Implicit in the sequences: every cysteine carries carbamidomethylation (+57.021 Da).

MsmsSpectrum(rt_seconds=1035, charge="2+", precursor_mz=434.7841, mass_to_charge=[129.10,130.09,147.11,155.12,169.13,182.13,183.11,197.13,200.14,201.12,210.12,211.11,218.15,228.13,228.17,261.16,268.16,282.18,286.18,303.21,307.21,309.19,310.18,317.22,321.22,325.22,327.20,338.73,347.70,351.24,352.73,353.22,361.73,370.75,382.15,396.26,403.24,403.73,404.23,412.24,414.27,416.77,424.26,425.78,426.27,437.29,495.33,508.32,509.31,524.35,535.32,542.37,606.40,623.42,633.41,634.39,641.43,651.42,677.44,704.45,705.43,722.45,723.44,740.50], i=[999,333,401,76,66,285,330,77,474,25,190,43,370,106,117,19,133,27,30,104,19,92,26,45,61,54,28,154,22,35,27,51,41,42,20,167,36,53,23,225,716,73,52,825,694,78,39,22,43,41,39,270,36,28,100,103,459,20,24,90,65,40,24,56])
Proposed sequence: QVVKPVAK (secure)
Mods: none
Molecular formula: C40H73N11O10
Monoisotopic mass: 867.5542 Da
Error: -0.6 ppm
Intensity explained: 81%
Backbone bonds with an ion: 7 of 7
Observed mass: 867.554 Da
Marked peaks: 129.10 is y1-H2O | 130.09 is y1-NH3 | 147.11 is y1 | 169.13 is internal-PV-CO | 197.13 is internal-PV | 200.14 is a2 | 201.12 is y2-NH3 | 210.12 is b2-H2O | 211.11 is b2-NH3 | 218.15 is y2 | 228.13 is b2 | 228.17 is internal-VK | 268.16 is b5-NH3 2+ | 309.19 is b3-H2O | 310.18 is b3-NH3 | 317.22 is y3 | 321.22 is y6 2+ | 325.22 is internal-VKP | 327.20 is b3 | 352.73 is b7-H2O 2+ | 353.22 is b7-NH3 2+ | 361.73 is b7 2+ | 370.75 is y7 2+ | 396.26 is y4-H2O | 414.27 is y4 | 425.78 is parent-H2O 2+ | 426.27 is parent-NH3 2+ | 437.29 is b4-H2O | 535.32 is b5-NH3 | 542.37 is y5 | 623.42 is a6 | 633.41 is b6-H2O | 634.39 is b6-NH3 | 641.43 is y6 | 651.42 is b6 | 704.45 is b7-H2O | 705.43 is b7-NH3 | 722.45 is b7 | 740.50 is y7

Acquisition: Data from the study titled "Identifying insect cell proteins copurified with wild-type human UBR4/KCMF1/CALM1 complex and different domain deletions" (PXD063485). The sample is from Trichoplusia ni. Sample details: strain: High Five cells; material: purified recombinant human UBR4/KCMF1/CALM1 complex with copurified insect proteins; extract: HisTrap affinity and size-exclusion purification. Proteolysis was carried out with trypsin. Instrument: Orbitrap Exploris 480, HCD.